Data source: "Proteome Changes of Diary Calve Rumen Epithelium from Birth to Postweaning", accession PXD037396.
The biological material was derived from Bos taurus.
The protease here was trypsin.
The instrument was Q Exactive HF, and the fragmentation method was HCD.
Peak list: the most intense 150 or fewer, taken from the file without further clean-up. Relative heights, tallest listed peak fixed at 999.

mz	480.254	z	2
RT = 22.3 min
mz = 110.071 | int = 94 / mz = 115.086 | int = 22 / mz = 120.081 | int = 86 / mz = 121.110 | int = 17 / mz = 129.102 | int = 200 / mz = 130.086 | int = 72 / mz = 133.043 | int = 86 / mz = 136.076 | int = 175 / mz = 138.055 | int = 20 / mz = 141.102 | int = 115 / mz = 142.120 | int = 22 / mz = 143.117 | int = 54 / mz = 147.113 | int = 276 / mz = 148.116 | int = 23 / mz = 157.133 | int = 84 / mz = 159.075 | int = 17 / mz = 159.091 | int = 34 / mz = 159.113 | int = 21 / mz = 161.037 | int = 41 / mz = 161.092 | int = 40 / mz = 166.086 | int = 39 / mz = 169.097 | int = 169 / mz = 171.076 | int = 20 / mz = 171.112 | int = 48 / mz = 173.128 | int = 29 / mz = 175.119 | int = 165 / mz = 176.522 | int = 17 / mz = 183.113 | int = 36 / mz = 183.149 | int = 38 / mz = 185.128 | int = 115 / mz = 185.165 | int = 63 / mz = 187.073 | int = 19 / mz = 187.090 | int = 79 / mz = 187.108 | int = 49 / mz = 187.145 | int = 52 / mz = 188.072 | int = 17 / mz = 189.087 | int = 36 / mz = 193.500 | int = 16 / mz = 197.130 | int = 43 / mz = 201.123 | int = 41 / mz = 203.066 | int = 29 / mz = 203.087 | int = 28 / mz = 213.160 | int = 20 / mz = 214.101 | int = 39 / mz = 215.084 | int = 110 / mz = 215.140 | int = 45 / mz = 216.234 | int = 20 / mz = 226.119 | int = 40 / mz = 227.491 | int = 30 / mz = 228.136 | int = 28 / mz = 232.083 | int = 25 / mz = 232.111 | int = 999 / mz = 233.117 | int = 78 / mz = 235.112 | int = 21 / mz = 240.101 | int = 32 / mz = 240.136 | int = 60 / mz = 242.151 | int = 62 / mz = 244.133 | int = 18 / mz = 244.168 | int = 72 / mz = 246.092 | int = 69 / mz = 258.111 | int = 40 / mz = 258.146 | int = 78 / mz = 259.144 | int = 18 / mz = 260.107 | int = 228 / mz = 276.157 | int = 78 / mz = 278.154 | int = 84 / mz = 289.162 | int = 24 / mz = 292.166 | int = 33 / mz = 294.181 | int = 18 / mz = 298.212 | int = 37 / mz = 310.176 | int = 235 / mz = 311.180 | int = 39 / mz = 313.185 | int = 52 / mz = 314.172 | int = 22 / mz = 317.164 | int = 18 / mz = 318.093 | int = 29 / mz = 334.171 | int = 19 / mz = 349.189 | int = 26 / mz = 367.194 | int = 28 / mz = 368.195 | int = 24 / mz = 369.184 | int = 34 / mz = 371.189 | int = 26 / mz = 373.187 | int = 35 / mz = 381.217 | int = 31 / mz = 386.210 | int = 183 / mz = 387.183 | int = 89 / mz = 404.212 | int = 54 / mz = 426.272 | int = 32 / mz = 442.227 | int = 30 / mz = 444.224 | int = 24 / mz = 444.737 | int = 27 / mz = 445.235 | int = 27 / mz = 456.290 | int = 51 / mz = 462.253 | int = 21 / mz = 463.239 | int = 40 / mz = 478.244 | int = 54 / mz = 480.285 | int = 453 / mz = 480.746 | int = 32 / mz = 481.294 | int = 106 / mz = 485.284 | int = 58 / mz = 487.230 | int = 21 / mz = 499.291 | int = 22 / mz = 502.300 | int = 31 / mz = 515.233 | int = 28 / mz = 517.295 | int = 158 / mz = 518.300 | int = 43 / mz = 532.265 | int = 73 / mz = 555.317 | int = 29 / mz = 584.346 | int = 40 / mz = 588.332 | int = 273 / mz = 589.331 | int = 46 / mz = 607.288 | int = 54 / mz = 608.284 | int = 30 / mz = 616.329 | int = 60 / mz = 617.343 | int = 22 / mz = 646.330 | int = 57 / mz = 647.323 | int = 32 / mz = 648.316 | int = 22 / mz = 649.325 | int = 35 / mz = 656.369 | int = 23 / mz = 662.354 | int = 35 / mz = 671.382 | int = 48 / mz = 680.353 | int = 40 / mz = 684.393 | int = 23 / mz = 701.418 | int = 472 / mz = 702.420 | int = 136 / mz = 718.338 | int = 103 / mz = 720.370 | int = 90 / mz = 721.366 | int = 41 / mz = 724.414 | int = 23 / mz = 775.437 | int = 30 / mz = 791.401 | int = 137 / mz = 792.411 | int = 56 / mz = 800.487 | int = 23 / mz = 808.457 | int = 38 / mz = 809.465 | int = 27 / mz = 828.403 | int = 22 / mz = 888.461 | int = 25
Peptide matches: {"APALEAMTR": "high, 90%"}
Molecular formula: C40H70N12O13S; Explained intensity: 10%; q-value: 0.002; Stretches of unproven order: A6-T8
Matched peaks:
141.102 → a2+
169.097 → b2+
175.119 → y1+
240.136 → b3+
444.737 → y8++
445.235 → y8++ isotope
478.244 → y4+
607.288 → y5+
720.370 → y6+
791.401 → y7+
792.411 → y7+ isotope
888.461 → y8+